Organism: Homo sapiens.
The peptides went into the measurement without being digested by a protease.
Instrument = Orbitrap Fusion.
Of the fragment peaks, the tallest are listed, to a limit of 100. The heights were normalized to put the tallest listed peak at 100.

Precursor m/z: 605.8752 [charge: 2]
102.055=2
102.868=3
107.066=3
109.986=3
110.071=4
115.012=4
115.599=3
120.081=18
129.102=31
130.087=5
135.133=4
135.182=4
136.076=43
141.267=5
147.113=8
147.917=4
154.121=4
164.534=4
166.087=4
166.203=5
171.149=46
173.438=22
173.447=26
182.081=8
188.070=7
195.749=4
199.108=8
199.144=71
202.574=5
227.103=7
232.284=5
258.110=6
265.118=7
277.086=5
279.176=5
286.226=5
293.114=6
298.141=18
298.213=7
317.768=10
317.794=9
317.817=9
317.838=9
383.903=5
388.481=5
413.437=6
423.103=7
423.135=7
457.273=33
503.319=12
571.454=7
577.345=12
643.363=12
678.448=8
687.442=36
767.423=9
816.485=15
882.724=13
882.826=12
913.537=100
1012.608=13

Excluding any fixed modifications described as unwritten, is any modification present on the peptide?
Negative.

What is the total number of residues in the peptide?
Residues: 12.

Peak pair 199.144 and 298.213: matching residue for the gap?
The residue mass of valine (V) is 99.068, which matches the gap of 99.069.

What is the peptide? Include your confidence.
VVVPEAIGSLVK - 99%

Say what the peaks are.
y_1 (147.11), y_5 (503.32), y_7 (687.44), y_8 (816.49), y_9 (913.54), y_9^2+ (457.27), y_10 (1012.61), b_2 (199.14), b_3 (298.21), y_1-H2O (129.10), y_1-NH3 (130.09), a_2 (171.15), internal-PE-CO (199.11), internal-PE (227.10), internal-PEA (298.14), immonium E (102.06)

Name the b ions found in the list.
b2 and b3.